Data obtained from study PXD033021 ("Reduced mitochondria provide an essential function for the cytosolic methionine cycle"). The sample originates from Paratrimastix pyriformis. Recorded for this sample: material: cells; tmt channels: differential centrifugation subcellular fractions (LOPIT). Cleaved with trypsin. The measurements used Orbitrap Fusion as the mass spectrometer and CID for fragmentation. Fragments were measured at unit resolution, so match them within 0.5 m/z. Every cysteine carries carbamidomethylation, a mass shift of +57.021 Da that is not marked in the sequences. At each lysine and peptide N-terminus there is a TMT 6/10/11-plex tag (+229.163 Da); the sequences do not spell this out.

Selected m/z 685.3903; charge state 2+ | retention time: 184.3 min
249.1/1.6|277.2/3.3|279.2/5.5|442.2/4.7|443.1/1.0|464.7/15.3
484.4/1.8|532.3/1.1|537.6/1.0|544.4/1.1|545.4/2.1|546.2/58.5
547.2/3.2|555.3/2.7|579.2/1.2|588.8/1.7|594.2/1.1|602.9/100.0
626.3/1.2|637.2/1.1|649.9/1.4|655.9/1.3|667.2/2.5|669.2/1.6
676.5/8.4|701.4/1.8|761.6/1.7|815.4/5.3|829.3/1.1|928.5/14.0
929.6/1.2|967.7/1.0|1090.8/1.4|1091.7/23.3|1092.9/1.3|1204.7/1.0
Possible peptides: {"GFGPLNIYLF": "confident"}
Chemical formula: C66[13C]4H101N12[15N]O15 | Theoretical neutral mass: 1368.7645 Da | Precursor mass error: +1.2 ppm | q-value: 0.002 | Protein match: Phytoene desaturase (PAPYR_2440, A0ABQ8UQD9) | Taxon: Paratrimastix pyriformis | Observed mass: 1368.766 Da | Order not shown by the fragments: G1-L5
Peak labels:
279.2  y_2
442.2  y_3
443.1  y_3 iso1
555.3  y_4
676.5  p-H2O++
701.4  b_5
815.4  b_6
928.5  b_7
929.6  b_7 iso1
1091.7  b_8
1092.9  b_8 iso1
1204.7  b_9